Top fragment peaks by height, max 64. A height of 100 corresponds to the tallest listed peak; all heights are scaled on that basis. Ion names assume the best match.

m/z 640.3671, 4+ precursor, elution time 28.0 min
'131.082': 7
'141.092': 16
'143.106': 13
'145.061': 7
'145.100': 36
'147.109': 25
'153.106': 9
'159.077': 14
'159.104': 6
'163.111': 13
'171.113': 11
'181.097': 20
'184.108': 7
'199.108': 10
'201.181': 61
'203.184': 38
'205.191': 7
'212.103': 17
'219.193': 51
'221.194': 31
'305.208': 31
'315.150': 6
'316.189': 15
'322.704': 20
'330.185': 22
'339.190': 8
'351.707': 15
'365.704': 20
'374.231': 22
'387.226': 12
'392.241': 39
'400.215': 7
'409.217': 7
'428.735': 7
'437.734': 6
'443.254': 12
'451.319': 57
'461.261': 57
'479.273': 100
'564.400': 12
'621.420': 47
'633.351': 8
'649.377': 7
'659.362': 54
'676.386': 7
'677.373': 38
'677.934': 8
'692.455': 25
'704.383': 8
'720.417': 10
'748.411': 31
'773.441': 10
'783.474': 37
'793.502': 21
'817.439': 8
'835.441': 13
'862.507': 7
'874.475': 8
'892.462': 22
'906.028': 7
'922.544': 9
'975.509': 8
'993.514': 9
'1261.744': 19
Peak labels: y(1) +K[iTRAQ8plex] at 451.319, y(2) +L at 564.400, y(3) +G at 621.420, y(4) +A at 692.455, y(5) +T at 793.502, y(6) +E at 922.544, y(7)++ +K[iTRAQ8plex] at 677.934, y(9)++ +PN at 783.474, y(11)++ +GT at 862.507, y(12)++ +S at 906.028, b(1) +[iTRAQ8plex]-S at 392.241, b(2) +S at 479.273, b(4) +PT at 677.373, b(5) +A at 748.411, b(6) +S at 835.441, b(7) +G at 892.462, b(8) +T at 993.514, b(2)-H2O at 461.261, b(4)-H2O at 659.362, b(6)-H2O at 817.439, b(8)-H2O at 975.509, b(12)-H2O++ at 874.475, a(4) at 649.377, a(5) at 720.417, int AS-CO at 131.082, int SG at 145.061, int AS at 159.077, int GL at 171.113, int PT-H2O at 181.097, int PN-CO at 184.108, int PT at 199.108, int PN at 212.103, int NK[iTRAQ8plex]E at 676.386, int PNK[iTRAQ8plex]E at 773.441, intact tag at 305.208
Top hit: [iTRAQ8plex]-SSPTASGTPNK[iTRAQ8plex]ETAGLK[iTRAQ8plex]
Certainty: 0.99
Close rivals: none
Modified residues: an iTRAQ 8-plex tag on the N-terminus, an iTRAQ 8-plex tag on K11 and an iTRAQ 8-plex tag on K17
Mass error: -3.4 ppm
Share of listed intensity explained: 60%
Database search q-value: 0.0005
Observed mass: 2557.439 Da
Peptide ends: one end was not made by the enzyme
Order taken from the database: P3-T4, P9-N10

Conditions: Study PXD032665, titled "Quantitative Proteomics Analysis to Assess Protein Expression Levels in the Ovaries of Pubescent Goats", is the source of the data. Organism of origin: Capra hircus. The sample: strain: Anhui white goat; material: ovary; itraq mix: prepubertal and pubertal ovaries. The enzyme used for digestion was trypsin. The measurements were made on Q Exactive HF.